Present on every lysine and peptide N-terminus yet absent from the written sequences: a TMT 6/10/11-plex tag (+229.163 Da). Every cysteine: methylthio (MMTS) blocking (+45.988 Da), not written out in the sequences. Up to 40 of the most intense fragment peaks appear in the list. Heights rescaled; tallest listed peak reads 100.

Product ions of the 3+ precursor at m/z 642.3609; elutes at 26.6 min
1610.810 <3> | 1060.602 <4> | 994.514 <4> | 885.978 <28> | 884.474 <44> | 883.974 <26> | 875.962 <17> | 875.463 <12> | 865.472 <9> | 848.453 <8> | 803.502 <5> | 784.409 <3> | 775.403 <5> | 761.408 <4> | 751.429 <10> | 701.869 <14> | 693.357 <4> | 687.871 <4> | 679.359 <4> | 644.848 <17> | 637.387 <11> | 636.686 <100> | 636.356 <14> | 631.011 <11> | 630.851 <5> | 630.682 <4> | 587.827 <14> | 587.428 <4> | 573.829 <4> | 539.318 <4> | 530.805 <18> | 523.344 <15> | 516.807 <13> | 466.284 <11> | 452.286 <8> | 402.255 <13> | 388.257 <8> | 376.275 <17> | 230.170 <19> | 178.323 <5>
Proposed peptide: KSEQENNNFK
Chance of being right: 99%
Mods: only the fixed ones; Elemental formula: C75[13C]12H140N19[15N]3O26; Error: -0.7 ppm; Cleavages seen: 8 of 9; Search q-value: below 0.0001; Protein match: Microtubule-associated protein (Map4, A0A0G2JFH2); Measured neutral mass: 1924.061 Da
Identified fragments:
1610.810 <3> ? | 1060.602 <4> b5+ | 994.514 <4> y6+ | 885.978 <28> ? | 884.474 <44> ? | 883.974 <26> ? | 875.962 <17> ? | 875.463 <12> ? | 865.472 <9> y5+ | 848.453 <8> y5-NH3+ | 803.502 <5> b3+ | 784.409 <3> ? | 775.403 <5> b9++ | 761.408 <4> ? | 751.429 <10> y4+ | 701.869 <14> b8++ | 693.357 <4> b8-NH3++ | 687.871 <4> ? | 679.359 <4> ? | 644.848 <17> b7++ | 637.387 <11> y3+ | 636.686 <100> precursor-NH3+++ | 636.356 <14> precursor-H2O+++ | 631.011 <11> ? | 630.851 <5> ? | 630.682 <4> ? | 587.827 <14> b6++ | 587.428 <4> b1+ | 573.829 <4> ? | 539.318 <4> ? | 530.805 <18> b5++ | 523.344 <15> y2+ | 516.807 <13> ? | 466.284 <11> b4++ | 452.286 <8> ? | 402.255 <13> b3++ | 388.257 <8> ? | 376.275 <17> y1+ | 230.170 <19> cleaved tag | 178.323 <5> ?

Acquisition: The sample analysed here came from Mus musculus. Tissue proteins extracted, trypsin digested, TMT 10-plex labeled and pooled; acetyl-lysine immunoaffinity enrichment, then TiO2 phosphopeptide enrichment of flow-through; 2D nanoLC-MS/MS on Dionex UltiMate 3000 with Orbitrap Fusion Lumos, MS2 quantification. Sample conditions: strain: C57BL/6J; material: quadriceps muscle; extract: TiO2 phosphopeptide enrichment (acetyl-lysine flow-through); sex: female; mixed groups: young, aged, aged + Corylin, pooled reference. Proteolysis: trypsin. Source instrument: Orbitrap Fusion Lumos.